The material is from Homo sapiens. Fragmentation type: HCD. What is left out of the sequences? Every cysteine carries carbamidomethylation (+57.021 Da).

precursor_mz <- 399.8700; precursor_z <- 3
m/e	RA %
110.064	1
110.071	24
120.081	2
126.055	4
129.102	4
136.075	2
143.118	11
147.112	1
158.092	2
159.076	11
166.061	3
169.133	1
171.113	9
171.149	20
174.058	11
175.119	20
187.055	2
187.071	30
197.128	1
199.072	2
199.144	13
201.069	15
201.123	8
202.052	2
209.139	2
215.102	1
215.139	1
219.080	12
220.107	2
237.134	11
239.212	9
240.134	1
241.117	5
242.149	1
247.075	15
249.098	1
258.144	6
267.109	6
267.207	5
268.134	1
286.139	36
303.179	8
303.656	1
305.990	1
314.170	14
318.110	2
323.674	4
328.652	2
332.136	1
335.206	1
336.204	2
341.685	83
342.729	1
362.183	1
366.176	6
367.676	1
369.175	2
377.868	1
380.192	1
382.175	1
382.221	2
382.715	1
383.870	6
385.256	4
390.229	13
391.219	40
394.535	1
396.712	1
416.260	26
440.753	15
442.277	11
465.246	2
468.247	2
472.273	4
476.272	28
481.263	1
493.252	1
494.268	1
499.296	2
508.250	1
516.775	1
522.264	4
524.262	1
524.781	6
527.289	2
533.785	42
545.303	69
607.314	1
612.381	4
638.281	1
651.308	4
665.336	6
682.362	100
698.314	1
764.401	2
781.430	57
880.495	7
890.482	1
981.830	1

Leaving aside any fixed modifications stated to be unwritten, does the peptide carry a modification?
Nope.

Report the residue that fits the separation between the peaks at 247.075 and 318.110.
Spacing 71.035 -> alanine (A), residue mass 71.037.

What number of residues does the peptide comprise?
Number of residues: 10.

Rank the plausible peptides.
MDAVVHEIQR
Reliability: 90%

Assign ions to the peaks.
175.119 y1 +R
303.179 y2 +Q
416.260 y3 +I
545.303 y4 +E
682.362 y5 +H
341.685 y5^2+
781.430 y6 +V
391.219 y6^2+
880.495 y7 +V
440.753 y7^2+
476.272 y8^2+ +A
533.785 y9^2+ +D
247.075 b2 +MD
318.110 b3 +A
158.092 y1-NH3
527.289 y4-H2O
665.336 y5-NH3
764.401 y6-NH3
524.781 y9-H2O^2+
219.080 a2
143.118 internal AV-CO
159.076 internal DA-CO
171.113 internal AV
171.149 internal VV-CO
187.071 internal DA
199.144 internal VV
209.139 internal VH-CO
237.134 internal VH
242.149 internal IQ
249.098 internal HE-H2O
267.109 internal HE
286.139 internal DAV
336.204 internal VVH
362.183 internal HEI-H2O
366.176 internal VHE
380.192 internal HEI
465.246 internal VVHE
508.250 internal HEIQ
110.071 immonium H